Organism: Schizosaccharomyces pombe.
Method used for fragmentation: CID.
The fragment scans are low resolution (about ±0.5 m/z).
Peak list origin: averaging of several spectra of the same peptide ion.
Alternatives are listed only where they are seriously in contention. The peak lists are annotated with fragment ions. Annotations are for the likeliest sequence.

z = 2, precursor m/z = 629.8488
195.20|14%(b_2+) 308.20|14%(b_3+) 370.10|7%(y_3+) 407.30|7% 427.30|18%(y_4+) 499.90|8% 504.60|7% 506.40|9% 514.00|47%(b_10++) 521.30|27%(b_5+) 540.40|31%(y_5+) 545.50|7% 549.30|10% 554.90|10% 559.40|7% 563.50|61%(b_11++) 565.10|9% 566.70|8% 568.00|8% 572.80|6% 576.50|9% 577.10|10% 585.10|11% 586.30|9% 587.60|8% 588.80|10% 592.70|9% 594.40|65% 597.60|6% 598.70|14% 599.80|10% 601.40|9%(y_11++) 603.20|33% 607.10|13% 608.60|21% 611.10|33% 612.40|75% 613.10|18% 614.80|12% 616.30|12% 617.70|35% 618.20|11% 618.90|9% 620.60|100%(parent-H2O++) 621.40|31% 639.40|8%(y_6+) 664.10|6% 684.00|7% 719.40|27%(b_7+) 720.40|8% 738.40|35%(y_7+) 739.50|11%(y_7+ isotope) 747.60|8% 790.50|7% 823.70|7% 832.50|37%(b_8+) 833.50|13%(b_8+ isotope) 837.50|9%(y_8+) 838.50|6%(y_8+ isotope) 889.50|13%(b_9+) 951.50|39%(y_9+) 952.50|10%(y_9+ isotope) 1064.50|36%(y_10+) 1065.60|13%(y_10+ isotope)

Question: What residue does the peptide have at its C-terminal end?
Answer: Aspartate (D)

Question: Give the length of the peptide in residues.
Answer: Peptide length = 12 residues.

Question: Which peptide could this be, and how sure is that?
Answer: {"GHINVVVIGHVD": "confident, 99%"}

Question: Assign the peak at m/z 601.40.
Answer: m/z 601.40 is y_11++: the last 11 residues (HINVVVIGHVD), charge 2+.

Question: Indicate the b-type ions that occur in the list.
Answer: b2, b3, b5, b7, b8, b9, b10 and b11.